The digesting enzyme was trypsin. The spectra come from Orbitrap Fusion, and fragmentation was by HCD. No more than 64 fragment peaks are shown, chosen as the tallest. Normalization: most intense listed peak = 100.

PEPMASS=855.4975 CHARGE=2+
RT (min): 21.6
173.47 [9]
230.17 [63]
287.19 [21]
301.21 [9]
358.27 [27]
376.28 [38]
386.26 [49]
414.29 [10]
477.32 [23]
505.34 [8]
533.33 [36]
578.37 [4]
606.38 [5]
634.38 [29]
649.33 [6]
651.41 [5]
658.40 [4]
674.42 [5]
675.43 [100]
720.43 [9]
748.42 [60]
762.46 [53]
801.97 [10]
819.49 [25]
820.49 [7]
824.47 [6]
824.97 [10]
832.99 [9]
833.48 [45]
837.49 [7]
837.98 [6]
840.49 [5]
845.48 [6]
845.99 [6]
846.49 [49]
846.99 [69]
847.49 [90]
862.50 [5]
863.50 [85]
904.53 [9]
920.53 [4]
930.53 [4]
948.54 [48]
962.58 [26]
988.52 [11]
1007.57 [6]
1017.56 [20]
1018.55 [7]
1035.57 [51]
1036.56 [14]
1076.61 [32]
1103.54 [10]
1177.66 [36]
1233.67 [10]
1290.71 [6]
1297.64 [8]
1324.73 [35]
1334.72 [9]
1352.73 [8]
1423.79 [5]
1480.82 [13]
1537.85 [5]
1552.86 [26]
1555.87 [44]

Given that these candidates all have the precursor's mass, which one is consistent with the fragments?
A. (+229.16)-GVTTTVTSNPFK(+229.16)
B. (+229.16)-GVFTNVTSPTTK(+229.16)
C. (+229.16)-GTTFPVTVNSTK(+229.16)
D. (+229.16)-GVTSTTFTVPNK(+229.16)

The answer is (+229.16)-GVFTNVTSPTTK(+229.16), option B.

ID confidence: very high, 99%
Annotation:
| m/z | ion |
|---|---|
| 376.28 | y(1) |
| 477.32 | y(2) |
| 578.37 | y(3) |
| 675.43 | y(4) |
| 762.46 | y(5) |
| 863.50 | y(6) |
| 962.58 | y(7) |
| 1076.61 | y(8) |
| 1177.66 | y(9) |
| 1324.73 | y(10) |
| 1423.79 | y(11) |
| 287.19 | b(1) |
| 386.26 | b(2) |
| 533.33 | b(3) |
| 634.38 | b(4) |
| 748.42 | b(5) |
| 847.49 | b(6) |
| 948.54 | b(7) |
| 1035.57 | b(8) |
| 1233.67 | b(10) |
| 1334.72 | b(11) |
| 658.40 | y(4)-17 |
| 845.48 | y(6)-18 |
| 930.53 | b(7)-18 |
| 1017.56 | b(8)-18 |
| 1018.55 | b(8)-17 |
| 358.27 | a(2) |
| 505.34 | a(3) |
| 606.38 | a(4) |
| 720.43 | a(5) |
| 819.49 | a(6) |
| 1007.57 | a(8) |
| 846.49 | prec-18^2+ |
| 846.99 | prec-17^2+ |
| 230.17 | cleaved tag |